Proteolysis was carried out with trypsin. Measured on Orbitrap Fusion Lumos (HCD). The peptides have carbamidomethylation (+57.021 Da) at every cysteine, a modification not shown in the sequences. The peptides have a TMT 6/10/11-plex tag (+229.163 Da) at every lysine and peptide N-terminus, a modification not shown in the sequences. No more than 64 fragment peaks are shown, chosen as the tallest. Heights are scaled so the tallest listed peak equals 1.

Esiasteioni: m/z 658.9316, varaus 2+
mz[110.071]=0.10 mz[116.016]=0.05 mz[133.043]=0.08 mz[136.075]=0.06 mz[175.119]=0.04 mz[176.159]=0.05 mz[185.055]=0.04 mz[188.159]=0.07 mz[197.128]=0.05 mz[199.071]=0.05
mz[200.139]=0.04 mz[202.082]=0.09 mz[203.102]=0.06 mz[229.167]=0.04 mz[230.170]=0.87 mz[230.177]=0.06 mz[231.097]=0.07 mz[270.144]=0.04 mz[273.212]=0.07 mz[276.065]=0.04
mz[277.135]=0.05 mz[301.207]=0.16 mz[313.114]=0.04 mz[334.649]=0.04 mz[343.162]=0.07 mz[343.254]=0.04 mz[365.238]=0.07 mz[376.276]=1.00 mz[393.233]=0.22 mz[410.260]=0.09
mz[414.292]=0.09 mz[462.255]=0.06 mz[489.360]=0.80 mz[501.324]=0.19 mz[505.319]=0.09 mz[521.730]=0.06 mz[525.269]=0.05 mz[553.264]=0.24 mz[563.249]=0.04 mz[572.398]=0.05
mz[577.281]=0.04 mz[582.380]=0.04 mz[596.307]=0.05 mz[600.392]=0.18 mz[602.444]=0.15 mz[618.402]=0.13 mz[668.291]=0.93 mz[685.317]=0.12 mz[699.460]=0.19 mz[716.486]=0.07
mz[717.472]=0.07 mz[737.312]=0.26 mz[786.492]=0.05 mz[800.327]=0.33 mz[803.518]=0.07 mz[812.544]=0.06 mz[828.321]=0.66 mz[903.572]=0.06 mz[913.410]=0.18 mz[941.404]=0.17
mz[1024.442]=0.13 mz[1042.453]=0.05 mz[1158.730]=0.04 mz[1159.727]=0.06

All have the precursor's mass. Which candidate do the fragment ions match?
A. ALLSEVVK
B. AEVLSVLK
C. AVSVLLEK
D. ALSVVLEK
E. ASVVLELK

Answer: D

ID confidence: confident
Fragment assignments: 230.17 -> intact tag, 273.21 -> a1, 301.21 -> b1, 376.28 -> y1, 414.29 -> b2, 501.32 -> b3, 505.32 -> y2, 572.40 -> a4, 582.38 -> b4-H2O, 600.39 -> b4, 618.40 -> y3, 699.46 -> b5, 717.47 -> y4, 812.54 -> b6, 903.57 -> y6
Likely also present: YCDCLTESNLIK (3+, m/z 658.67): 489.36 -> y2, 553.26 -> b2, 602.44 -> y3, 668.29 -> b3, 716.49 -> y4, 803.52 -> y5, 828.32 -> b4, 941.40 -> b5, 1042.45 -> b6